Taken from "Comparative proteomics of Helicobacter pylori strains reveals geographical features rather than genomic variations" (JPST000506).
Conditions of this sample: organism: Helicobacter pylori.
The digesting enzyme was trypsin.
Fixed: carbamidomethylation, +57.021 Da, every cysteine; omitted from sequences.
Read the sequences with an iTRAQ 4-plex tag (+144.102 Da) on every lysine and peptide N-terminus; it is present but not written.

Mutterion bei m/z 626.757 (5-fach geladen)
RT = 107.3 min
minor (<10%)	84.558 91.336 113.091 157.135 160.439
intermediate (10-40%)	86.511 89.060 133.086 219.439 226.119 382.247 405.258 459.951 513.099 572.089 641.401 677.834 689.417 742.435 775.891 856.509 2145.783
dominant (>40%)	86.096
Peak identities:
- 405.258: y2 +NK
- 742.435: y5 +SHL
- 689.417: y12^2+
- 459.951: y12^3+
- 677.834: b11^2+
- 775.891: b13-H2O^2+
- 226.119: internal-PGA
- 86.096: Imm-L/I
Possible identities: {"LEHIEATETEGITALPGAIALLSHLNK": "toss-up, 60%"}
Precursor neutral mass: 3128.749 Da